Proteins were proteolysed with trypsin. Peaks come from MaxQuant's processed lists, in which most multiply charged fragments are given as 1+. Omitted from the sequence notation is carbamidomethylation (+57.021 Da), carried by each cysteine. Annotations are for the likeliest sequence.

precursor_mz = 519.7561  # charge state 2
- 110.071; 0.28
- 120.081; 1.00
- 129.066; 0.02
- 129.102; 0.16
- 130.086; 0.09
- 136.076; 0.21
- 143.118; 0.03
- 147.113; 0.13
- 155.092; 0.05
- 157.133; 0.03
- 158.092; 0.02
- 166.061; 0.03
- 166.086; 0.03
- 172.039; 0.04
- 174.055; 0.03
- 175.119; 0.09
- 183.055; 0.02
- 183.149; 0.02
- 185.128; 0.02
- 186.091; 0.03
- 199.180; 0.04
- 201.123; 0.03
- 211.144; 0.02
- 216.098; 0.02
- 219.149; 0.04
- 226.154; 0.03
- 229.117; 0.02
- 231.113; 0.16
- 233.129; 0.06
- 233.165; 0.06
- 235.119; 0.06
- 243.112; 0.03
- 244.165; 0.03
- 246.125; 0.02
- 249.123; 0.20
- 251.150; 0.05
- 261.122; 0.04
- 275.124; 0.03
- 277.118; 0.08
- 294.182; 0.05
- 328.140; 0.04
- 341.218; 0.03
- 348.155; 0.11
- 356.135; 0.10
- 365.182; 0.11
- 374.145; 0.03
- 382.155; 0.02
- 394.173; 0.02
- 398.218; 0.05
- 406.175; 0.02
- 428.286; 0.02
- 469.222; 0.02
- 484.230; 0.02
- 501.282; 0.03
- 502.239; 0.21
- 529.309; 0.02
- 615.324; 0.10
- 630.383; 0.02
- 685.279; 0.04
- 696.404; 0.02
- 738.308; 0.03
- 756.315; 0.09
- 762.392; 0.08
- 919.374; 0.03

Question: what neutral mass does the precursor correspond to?
1037.498 Da, from (m/z − 1.00728) × 2.

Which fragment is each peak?
- 147.113: y1
- 365.182: y2
- 502.239: y3
- 615.324: y4
- 762.392: y5
- 277.118: b2
- 129.102: y1-H2O
- 130.086: y1-NH3
- 348.155: y2-NH3
- 484.230: y3-H2O
- 406.175: b3-H2O
- 249.123: a2
- 251.150: int. IH
- 328.140: int. HW(diox)-CO
- 356.135: int. HW(diox)
- 398.218: int. FIH
- 469.222: int. IHW(diox)
- 110.071: imm(H)
- 120.081: imm(F)

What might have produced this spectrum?
1) EFFIHW(diox)K (confidence 0.90)

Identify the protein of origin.
Chromobox protein homolog 1-like isoform X1 (LOC118272331, A0A9R0EMT7, Spodoptera frugiperda), residues 199 to 205; it is shared, with other genes numbering 2.

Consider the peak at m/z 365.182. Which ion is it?
The peak at m/z 365.182 is the ion y2, which here means the last 2 residues (WK), charge 1+.

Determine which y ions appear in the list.
y1, y2, y3, y4 and y5.

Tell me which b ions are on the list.
b2.